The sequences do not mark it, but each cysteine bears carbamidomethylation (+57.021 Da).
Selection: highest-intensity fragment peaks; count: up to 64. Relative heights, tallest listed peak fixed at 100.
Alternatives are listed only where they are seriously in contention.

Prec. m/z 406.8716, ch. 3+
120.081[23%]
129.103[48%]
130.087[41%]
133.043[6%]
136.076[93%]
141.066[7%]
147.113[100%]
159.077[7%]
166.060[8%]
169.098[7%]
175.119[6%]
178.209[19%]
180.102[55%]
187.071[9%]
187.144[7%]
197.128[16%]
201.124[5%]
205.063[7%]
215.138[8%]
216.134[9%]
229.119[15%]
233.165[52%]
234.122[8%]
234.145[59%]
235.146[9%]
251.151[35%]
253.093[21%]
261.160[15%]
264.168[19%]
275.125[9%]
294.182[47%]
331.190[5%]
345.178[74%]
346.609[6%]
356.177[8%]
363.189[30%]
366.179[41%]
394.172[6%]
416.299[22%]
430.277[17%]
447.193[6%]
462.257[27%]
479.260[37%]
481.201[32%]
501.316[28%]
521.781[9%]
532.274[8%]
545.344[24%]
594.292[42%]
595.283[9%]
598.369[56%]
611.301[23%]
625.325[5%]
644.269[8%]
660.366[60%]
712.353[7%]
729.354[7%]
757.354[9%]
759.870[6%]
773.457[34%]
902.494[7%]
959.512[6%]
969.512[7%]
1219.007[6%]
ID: IHDLDYVESK, 99%
Modified residues: none | Molecular formula: C54H83N13O19 | Monoisotopic mass: 1217.5928 Da | Mass error: +0.1 ppm | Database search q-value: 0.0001 | Measured neutral mass: 1217.593 Da
Fragment assignments: y1 at 147.113, immonium Y at 136.076, y3-18 at 345.178, y2 at 234.145, y1-18 at 129.103, b5 at 594.292, b3 at 366.179, y1-17 at 130.087, b4 at 479.260, b2 at 251.151, y3 at 363.189, y4 at 462.257, int HD at 253.093, int DL at 229.119, b6 at 757.354, y2-18 at 216.134, a6 at 729.354, y5 at 625.325, int DL-28 at 201.124

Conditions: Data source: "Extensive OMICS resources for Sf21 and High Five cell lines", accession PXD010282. The study covers Spodoptera frugiperda and Trichoplusia ni. Sample details: strain: High Five; material: cells; extract: tryptic peptides, high pH reversed-phase prefractionated; method: MaxQuant Andromeda peak list, HCD FTMS. The proteins were cleaved with trypsin. Where isotope peaks gave a fragment's charge, it was converted to its singly charged m/z.